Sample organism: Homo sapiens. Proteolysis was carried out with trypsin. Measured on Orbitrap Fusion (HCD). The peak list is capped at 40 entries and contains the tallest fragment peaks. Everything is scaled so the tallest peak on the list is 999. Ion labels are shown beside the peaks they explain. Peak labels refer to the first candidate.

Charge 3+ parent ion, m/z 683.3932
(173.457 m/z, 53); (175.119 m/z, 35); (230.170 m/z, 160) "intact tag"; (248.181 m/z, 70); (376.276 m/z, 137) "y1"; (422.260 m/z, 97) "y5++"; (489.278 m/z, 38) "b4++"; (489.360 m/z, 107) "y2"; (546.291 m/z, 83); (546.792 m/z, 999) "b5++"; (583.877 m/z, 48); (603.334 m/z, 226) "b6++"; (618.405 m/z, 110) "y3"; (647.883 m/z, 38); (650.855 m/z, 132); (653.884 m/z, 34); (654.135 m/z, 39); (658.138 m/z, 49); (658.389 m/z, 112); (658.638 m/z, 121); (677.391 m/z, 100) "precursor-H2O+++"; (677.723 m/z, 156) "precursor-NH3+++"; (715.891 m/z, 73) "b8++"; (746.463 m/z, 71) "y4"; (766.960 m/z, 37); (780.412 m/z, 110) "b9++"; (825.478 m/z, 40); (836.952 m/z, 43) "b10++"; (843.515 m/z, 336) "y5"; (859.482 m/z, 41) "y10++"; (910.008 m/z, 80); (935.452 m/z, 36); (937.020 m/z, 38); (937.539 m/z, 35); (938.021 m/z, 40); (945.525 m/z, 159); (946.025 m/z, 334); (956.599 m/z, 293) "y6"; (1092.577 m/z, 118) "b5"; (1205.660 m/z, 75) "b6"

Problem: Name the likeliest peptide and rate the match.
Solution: [TMT6plex]-TC[Carbamidomethyl]K[TMT6plex]EDLPQELK[TMT6plex] (confidence 99%)

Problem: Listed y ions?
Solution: y1, y2, y3, y4, y5, y6 and y10.

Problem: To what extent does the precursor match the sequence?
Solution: We calculate m/z 683.3937, so the error is -0.7 ppm.

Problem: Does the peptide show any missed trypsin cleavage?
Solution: 1, C-terminal to K3.